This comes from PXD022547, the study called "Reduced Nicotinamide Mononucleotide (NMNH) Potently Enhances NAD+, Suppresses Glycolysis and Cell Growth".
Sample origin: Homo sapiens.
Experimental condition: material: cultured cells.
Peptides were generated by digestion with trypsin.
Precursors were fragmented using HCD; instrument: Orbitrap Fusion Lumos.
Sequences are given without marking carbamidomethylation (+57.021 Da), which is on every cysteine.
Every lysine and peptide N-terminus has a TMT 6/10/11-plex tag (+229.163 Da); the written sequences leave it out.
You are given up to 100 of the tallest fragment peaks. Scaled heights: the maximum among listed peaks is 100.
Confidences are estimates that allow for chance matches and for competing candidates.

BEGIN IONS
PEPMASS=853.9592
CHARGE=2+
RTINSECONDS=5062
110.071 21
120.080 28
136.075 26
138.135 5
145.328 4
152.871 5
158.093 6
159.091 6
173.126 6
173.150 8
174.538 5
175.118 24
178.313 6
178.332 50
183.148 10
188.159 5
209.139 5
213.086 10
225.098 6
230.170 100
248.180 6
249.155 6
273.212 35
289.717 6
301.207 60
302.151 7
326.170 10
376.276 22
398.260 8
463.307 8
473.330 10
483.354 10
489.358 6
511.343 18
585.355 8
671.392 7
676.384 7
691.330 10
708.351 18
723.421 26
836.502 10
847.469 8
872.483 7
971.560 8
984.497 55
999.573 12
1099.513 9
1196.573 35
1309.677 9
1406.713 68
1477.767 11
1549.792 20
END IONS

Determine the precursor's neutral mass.
1705.904 Da, the result of (m/z minus 1.00728) times 2.

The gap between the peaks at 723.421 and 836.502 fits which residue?
They sit 113.081 apart, and that matches leucine or isoleucine (L/I) (residue mass 113.084).

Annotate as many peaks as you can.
[(175.118, "y(1) +R"), (708.351, "y(6)"), (984.497, "y(8) +LY"), (1099.513, "y(9) +D"), (1196.573, "y(10) +P"), (1309.677, "y(11) +L"), (1406.713, "y(12) +P"), (301.207, "b(1) +A"), (398.260, "b(2) +P"), (511.343, "b(3) +L"), (723.421, "b(5) +PD"), (836.502, "b(6) +L"), (999.573, "b(7) +Y"), (158.093, "y(1)-NH3"), (691.330, "y(6)-NH3"), (273.212, "a(1)"), (483.354, "a(3)"), (213.086, "int(PD)"), (302.151, "int(PFG)"), (326.170, "int(LPD)"), (120.080, "imm(F)"), (136.075, "imm(Y)"), (230.170, "whole tag")]

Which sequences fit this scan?
APLPDLYPFGTMR
Chance of being right: 99%
Other possibilities: none

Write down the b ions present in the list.
b1, b2, b3, b5, b6 and b7.

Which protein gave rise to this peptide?
Probable ATP-dependent RNA helicase DDX17 (DDX17, Q92841), residues 69 to 81.

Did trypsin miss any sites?
Missed cleavages: none.

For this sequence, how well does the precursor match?
The calculated m/z comes out at 853.9605, for an error of -1.5 ppm.